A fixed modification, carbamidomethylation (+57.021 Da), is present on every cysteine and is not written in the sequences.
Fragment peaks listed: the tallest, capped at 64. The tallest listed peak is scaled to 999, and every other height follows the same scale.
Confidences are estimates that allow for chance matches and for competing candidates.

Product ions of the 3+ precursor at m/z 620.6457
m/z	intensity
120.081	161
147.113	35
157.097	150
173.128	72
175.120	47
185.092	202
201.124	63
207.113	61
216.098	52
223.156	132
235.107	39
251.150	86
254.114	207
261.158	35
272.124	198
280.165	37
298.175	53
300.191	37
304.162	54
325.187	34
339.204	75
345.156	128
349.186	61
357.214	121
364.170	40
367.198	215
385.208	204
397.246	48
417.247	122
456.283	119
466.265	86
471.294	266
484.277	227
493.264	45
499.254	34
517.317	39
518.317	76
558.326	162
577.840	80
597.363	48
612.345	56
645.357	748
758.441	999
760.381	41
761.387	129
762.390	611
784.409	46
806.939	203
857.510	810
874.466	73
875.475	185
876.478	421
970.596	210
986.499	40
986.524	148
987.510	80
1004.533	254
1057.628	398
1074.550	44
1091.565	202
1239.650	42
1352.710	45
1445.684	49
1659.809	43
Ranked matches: {"VTTLDFNDGLASHSVQR": "90%"}
Mods: none
Chemical formula: C79H126N24O28
Calculated mass: 1858.9173 Da
Explained intensity: 5%
Cleavages seen: 4 of 16
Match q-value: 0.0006
Species: Trichoplusia ni
Residues whose order the peaks leave open: V1-T2, T3-L4, D5-L10, A11-Q16
Matched peaks: y1 = 175.120; y7 = 784.409; y13 = 1445.684; y15 = 1659.809; b2 = 201.124; b4-H2O = 397.246; a2 = 173.128; imm. F = 120.081

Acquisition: The study covers Spodoptera frugiperda and Trichoplusia ni. Sample details: strain: High Five; material: cells; extract: tryptic peptides, high pH reversed-phase prefractionated; method: MaxQuant Andromeda peak list, HCD FTMS. Protein cleavage by trypsin. These are deconvoluted peaks, so an ion of higher charge, the precursor included, can appear at its 1+ m/z.